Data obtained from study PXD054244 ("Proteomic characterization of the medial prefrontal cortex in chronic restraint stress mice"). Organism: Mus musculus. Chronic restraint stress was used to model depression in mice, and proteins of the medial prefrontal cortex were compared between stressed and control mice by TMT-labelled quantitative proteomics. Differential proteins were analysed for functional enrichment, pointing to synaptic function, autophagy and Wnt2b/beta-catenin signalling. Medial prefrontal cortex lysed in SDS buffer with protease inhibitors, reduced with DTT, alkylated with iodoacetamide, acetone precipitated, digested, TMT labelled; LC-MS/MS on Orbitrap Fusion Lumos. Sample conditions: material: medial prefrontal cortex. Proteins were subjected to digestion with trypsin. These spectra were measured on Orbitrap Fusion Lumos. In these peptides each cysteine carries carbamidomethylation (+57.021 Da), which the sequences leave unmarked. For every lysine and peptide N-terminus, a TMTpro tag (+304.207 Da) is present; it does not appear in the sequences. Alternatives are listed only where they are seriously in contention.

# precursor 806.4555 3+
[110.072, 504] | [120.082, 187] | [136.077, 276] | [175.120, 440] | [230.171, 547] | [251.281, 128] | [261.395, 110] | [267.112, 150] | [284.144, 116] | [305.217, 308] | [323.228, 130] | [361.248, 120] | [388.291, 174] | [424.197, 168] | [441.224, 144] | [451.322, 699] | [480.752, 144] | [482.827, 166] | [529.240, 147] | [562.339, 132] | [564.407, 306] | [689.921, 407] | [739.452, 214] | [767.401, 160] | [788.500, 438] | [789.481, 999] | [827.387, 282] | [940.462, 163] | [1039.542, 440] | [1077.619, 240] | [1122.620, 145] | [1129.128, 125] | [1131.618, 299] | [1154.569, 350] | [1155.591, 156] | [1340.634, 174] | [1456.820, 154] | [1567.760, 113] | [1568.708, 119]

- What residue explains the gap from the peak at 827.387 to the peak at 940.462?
  Gap of 113.075 observed, consistent with residue mass 113.084 for leucine or isoleucine (L/I).

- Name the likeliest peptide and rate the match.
  KINLADDVLAWEHER
ID confidence: 99%

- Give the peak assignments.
  - y1, 175.120
- y3, 441.224
- y6, 827.387
- y7, 940.462
- y8, 1039.542
- y9, 1154.569
- y11, 1340.634
- y13, 1567.760
- b3^2, 482.827
- b7^2, 689.921
- b8^2, 739.452
- y3-17, 424.197
- imm(H), 110.072
- cleaved tag, 305.217

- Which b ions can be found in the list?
  b3, b7 and b8.

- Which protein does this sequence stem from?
  BOS complex subunit NCLN (Ncln, Q8VCM8), residues 360 to 374.

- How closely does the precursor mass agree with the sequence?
  Referenced to the computed m/z of 806.4526, the error is +3.6 ppm.

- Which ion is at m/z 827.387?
  The peak at m/z 827.387 is y6: the last 6 residues (AWEHER), charge 1+.